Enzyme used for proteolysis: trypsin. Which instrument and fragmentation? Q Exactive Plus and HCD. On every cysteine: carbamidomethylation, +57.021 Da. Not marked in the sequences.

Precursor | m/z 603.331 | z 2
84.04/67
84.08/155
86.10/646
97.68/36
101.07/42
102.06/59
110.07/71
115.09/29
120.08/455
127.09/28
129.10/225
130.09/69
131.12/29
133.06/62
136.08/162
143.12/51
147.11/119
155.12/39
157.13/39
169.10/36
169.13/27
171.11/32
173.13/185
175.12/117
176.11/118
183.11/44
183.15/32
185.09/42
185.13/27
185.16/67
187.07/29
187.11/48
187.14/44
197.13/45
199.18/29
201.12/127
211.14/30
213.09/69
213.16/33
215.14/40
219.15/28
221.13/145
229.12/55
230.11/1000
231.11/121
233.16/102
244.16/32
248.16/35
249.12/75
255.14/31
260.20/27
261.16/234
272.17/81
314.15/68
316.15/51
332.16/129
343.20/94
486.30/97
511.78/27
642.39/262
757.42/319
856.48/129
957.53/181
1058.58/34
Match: FTTVN(deam)GVTLPR (99%)
Modifications: deamidation on N5 | Formula: C54H88N14O17 | Theoretical neutral mass: 1204.6452 Da | Backbone bonds with an ion: 8 of 10 | Precursor neutral mass: 1204.647 Da | Residues the ladder does not order: G6-V7, T8-L9
Assignments:
84.04/67 [?]
84.08/155 [?]
86.10/646 [L/I immonium]
97.68/36 [?]
101.07/42 [?]
102.06/59 [?]
110.07/71 [?]
115.09/29 [?]
120.08/455 [F immonium]
127.09/28 [?]
129.10/225 [?]
130.09/69 [?]
131.12/29 [?]
133.06/62 [?]
136.08/162 [?]
143.12/51 [?]
147.11/119 [?]
155.12/39 [?]
157.13/39 [?]
169.10/36 [?]
169.13/27 [?]
171.11/32 [?]
173.13/185 [int(TV-CO)]
175.12/117 [y_1]
176.11/118 [?]
183.11/44 [int(TV-H2O)]
183.15/32 [int(LP-CO)]
185.09/42 [?]
185.13/27 [?]
185.16/67 [?]
187.07/29 [?]
187.11/48 [?]
187.14/44 [int(TL-CO)]
197.13/45 [int(TL-H2O)]
199.18/29 [?]
201.12/127 [int(TV)]
211.14/30 [int(LP)]
213.09/69 [?]
213.16/33 [?]
215.14/40 [int(TL)]
219.15/28 [?]
221.13/145 [a_2]
229.12/55 [?]
230.11/1000 [?]
231.11/121 [b_2-H2O]
233.16/102 [?]
244.16/32 [?]
248.16/35 [?]
249.12/75 [b_2]
255.14/31 [y_2-NH3]
260.20/27 [?]
261.16/234 [?]
272.17/81 [y_2]
314.15/68 [?]
316.15/51 [int(TVN(deam))]
332.16/129 [b_3-H2O]
343.20/94 [?]
486.30/97 [y_4]
511.78/27 [?]
642.39/262 [y_6]
757.42/319 [y_7]
856.48/129 [y_8]
957.53/181 [y_9]
1058.58/34 [y_10]